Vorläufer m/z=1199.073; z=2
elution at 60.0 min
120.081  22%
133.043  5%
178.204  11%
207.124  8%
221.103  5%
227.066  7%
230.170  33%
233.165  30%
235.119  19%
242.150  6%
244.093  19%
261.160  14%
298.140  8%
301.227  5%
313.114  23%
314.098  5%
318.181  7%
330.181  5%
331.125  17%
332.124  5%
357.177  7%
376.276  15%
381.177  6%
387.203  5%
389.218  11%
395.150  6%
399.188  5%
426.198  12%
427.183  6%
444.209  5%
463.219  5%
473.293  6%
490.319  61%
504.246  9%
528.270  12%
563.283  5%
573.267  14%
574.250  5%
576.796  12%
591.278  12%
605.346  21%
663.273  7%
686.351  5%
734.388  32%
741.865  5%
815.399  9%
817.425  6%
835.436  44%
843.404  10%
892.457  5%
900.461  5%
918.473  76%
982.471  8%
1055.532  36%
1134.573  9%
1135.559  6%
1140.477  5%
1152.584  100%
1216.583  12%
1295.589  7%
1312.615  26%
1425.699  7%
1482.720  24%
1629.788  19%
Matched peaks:
m/z 120.081: imm. F
m/z 133.043: imm. C(cam)
m/z 230.170: intact tag
m/z 233.165: a2
m/z 261.160: b2
m/z 313.114: internal QDS-H2O
m/z 318.181: internal IFG
m/z 331.125: internal QDS
m/z 357.177: internal IQD
m/z 376.276: y1
m/z 389.218: b3
m/z 395.150: internal C(cam)PH
m/z 444.209: internal IQDS
m/z 463.219: internal DSIF
m/z 473.293: y2-NH3
m/z 490.319: y2
m/z 504.246: b4
m/z 563.283: a5
m/z 573.267: b5-H2O
m/z 574.250: b5-NH3
m/z 591.278: b5
m/z 605.346: y3
m/z 686.351: b6-H2O
m/z 734.388: y4
m/z 817.425: y5-H2O
m/z 835.436: y5
m/z 918.473: y6-CH4SO
m/z 982.471: y6
m/z 1055.532: y7-CH4SO
m/z 1152.584: y8-CH4SO
m/z 1216.583: y8
m/z 1312.615: y9-CH4SO
m/z 1425.699: y10-CH4SO
m/z 1482.720: y11-CH4SO
m/z 1629.788: y12-CH4SO
Likeliest peptide: FIQDSIFGLC(cam)PHM(ox)TEDNK(tmt), very strong, 99%
Calculated mass: 2396.1344 Da; Explained intensity: 76%; Backbone bonds with an ion: 11 of 17

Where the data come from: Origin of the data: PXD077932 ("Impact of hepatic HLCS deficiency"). The sample was prepared from Mus musculus. Conditions of this sample: run type: fraction series; material: liver; genotype: Hlcs floxed; time: 24 h fasted; tmt mix: eGFP-injected control and iCre-injected Hlcs liver knockout; fraction: 3. The sample was digested using trypsin. Mass spectrometer: Orbitrap Fusion Lumos. Fragmentation method: HCD.